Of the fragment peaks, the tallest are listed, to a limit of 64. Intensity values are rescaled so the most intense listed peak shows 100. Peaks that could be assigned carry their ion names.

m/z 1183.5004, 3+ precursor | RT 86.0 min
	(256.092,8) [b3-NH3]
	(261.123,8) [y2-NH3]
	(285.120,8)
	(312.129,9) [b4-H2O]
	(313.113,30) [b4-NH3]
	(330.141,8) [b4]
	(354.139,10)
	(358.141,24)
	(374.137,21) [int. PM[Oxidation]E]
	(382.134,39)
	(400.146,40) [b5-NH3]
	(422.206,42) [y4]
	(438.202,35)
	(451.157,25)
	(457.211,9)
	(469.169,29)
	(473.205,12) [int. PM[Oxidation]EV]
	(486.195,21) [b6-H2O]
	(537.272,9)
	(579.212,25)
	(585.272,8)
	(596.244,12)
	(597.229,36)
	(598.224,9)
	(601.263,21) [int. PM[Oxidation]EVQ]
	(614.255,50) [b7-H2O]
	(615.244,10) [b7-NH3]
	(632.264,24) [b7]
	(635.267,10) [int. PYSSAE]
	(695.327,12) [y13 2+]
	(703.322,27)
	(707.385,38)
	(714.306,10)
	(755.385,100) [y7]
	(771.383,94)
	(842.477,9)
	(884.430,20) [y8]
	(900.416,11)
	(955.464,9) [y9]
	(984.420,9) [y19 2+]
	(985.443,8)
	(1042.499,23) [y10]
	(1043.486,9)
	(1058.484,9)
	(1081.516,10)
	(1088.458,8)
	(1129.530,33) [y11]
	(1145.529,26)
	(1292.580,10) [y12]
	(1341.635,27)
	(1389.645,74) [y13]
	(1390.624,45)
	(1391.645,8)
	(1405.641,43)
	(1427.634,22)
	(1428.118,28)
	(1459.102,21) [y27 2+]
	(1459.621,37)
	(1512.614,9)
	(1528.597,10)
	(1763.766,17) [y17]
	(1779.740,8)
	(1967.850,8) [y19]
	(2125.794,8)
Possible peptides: {"QGSGSSQPM[Oxidation]EVQEGYGFGSDDPYSSAEPHVSGMK": "90%"}
Modifications: oxidation on M9; Calculated monoisotopic mass: 3547.4780 Da; Mass error: +0.4 ppm; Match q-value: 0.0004; From protein: Transcription intermediary factor 1-beta (Trim28, Q62318); Precursor neutral mass: 3547.479 Da

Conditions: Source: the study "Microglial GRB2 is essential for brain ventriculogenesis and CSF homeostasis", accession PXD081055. The sample analysed here came from Mus musculus. Sample details: material: whole brain; genotype: wild type (Grb2 fl/fl control). Protease used: trypsin. MS instrument: Q Exactive Plus | fragmentation: HCD.